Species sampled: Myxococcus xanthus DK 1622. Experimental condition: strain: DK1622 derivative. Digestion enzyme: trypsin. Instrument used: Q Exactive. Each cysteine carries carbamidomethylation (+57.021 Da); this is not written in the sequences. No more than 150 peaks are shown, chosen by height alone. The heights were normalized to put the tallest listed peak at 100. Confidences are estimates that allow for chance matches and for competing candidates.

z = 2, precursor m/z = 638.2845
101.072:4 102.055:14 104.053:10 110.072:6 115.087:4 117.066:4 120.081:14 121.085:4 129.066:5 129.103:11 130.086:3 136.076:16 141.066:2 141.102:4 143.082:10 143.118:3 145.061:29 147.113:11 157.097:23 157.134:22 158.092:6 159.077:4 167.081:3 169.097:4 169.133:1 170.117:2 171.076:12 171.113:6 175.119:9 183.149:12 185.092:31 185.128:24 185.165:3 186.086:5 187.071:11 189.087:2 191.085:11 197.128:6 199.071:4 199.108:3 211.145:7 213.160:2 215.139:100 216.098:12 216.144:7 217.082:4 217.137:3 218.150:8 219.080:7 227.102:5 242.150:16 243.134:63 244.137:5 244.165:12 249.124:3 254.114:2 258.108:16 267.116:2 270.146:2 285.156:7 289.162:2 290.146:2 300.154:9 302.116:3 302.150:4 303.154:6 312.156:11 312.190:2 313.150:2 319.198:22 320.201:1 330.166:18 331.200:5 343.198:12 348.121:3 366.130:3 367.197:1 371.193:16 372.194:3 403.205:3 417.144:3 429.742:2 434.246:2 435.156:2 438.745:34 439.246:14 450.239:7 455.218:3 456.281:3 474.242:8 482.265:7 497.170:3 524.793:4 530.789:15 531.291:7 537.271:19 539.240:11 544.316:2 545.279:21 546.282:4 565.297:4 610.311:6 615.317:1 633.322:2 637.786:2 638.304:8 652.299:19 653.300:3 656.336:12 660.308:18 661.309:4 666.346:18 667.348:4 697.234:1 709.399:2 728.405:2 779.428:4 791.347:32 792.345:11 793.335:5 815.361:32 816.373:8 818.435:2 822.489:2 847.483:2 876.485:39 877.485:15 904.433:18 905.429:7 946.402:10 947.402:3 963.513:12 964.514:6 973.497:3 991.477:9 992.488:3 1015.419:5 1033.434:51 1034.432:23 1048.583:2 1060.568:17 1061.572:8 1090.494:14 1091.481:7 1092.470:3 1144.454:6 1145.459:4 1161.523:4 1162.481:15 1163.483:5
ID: IESMYDSMTAK (0.99)
Formula: C53H86N12O20S2
Monoisotopic mass: 1274.5523 Da
Precursor mass error: +1.7 ppm
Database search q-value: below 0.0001
Measured neutral mass: 1274.554 Da
Residues whose order the peaks leave open: none
Ions assigned: immonium E (102.055) | immonium M (104.053) | y1-18 (129.103) | y1-17 (130.086) | immonium Y (136.076) | y1 (147.113) | a2 (215.139) | a2 isotope (216.144) | y2 (218.150) | b2 (243.134) | b2 isotope (244.137) | b3-18 (312.156) | y3 (319.198) | y3 isotope (320.201) | b3 (330.166) | int. ESM (348.121) | int. YDS (366.130) | int. DSMT (435.156) | y4 (450.239) | int. SMYD (497.170) | y5 (537.271) | y6 (652.299) | y6 isotope (653.300) | y7 (815.361) | y8 (946.402) | y8 isotope (947.402) | y9-18 (1015.419) | y9 (1033.434) | y9 isotope (1034.432) | y10 (1162.481) | y10 isotope (1163.483)
Probable co-eluting peptide: LAGEIMDAANNR/2 at m/z 637.81, with y1 (175.119) | b2 (185.128) | b3 (242.150) | y2 (289.162) | b4 (371.193) | y3 (403.205) | y4 (474.242) | y5 (545.279) | b6 (615.317) | y6 (660.308) | y7 (791.347) | y8 (904.433) | y10 (1090.494)